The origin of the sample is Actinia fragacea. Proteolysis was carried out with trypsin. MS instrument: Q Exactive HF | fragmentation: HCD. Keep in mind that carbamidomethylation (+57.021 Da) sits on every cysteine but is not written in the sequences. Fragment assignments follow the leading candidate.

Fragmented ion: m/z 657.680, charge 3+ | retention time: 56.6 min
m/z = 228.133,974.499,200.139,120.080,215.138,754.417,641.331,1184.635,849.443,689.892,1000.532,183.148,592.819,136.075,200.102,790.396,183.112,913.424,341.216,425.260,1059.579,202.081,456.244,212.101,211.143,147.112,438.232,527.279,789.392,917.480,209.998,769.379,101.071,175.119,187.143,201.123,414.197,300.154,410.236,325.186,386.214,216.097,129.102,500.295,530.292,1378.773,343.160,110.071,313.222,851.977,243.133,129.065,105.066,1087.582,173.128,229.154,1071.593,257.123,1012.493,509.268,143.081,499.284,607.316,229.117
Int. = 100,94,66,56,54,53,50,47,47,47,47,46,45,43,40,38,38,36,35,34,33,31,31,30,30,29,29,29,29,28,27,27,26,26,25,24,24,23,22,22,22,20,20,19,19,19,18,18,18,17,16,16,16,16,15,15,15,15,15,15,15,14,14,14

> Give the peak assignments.
175.119  y1
425.260  y3
641.331  y5
754.417  y6
917.480  y7
974.499  y8
1087.582  y9
1184.635  y10
592.819  y10^2
228.133  b2
341.216  b3
410.236  b4-H2O
769.379  b8-H2O
101.071  a1
200.139  a2
313.222  a3
110.071  imm(H)
136.075  imm(Y)

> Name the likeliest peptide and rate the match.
{"QVLSQGSSPLGYLTDHIR": "99%"}

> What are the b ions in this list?
b2 and b3.

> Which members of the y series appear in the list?
y1, y3, y5, y6, y7, y8, y9 and y10.